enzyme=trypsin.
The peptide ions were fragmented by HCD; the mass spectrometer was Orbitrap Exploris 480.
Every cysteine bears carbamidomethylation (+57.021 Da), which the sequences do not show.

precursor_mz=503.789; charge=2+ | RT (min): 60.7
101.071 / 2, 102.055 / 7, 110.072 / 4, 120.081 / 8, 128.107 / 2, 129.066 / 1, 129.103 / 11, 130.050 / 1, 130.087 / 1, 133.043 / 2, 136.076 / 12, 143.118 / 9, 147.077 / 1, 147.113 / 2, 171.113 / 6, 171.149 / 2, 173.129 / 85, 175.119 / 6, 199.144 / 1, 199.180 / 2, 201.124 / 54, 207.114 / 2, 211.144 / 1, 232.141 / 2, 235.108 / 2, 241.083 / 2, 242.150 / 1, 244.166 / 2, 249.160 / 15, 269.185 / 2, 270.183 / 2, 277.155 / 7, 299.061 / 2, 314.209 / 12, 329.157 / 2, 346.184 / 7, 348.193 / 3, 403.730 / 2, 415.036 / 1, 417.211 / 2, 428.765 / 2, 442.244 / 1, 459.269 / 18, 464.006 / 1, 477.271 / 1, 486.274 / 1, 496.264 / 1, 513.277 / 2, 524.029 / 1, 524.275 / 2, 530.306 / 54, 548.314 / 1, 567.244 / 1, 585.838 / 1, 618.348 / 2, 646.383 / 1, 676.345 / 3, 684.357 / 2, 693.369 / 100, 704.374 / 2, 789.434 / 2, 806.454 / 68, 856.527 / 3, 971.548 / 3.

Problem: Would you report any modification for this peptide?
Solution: Nope.

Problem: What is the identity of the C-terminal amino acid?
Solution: That is arginine (R).

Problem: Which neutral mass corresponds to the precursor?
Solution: M = (m/z − 1.00728) × 2 = 1005.563 Da.

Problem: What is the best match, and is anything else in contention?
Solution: {"SIIYALNGR": "very strong, 99%"}

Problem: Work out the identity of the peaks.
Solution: 693.369 y6; 173.129 a2; 806.454 y7; 201.124 b2; 530.306 y5; 459.269 y4; 249.160 internal IY-CO; 136.076 imm(Y); 314.209 b3; 346.184 y3; 277.155 internal IY; 175.119 y1; 348.193 internal IYA; 676.345 y6-NH3; 329.157 y3-NH3; 403.730 y7 2+; 232.141 y2; 513.277 y5-NH3; 207.114 internal YA-CO; 235.108 internal YA; 789.434 y7-NH3; 477.271 b4; 442.244 y4-NH3; 548.314 b5

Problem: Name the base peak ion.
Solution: It is y6 at m/z 693.369: the last 6 residues (YALNGR), charge 1+.

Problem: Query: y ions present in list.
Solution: y1, y2, y3, y4, y5, y6 and y7.